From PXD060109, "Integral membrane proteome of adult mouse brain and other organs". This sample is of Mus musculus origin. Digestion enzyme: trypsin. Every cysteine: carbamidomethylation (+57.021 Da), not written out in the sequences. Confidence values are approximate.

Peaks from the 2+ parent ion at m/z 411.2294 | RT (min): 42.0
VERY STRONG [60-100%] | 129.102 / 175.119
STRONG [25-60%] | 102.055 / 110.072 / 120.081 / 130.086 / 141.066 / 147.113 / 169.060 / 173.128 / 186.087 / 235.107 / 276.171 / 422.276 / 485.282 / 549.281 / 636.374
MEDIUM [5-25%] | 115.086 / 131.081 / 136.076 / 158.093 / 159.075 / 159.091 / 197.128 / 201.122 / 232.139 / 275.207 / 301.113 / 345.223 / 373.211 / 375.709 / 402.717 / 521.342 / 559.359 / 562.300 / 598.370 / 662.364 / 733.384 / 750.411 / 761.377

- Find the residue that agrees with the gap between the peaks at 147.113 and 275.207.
  The residue mass of lysine (K) is 128.095, which matches the gap of 128.094.

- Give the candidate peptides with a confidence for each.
  - ANDVFKK (prob. 0.99)

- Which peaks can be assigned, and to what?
  129.10 [y1-H2O]; 636.37 [y5]; 147.11 [y1]; 120.08 [F immonium]; 422.28 [y3]; 130.09 [y1-NH3]; 186.09 [b2]; 169.06 [b2-NH3]; 402.72 [precursor-NH3^2+]; 750.41 [y6]; 158.09 [a2]; 521.34 [y4]; 301.11 [b3]; 375.71 [y6^2+]; 275.21 [y2]; 733.38 [y6-NH3]

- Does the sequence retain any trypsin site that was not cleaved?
  Count: 1. Location: after K6.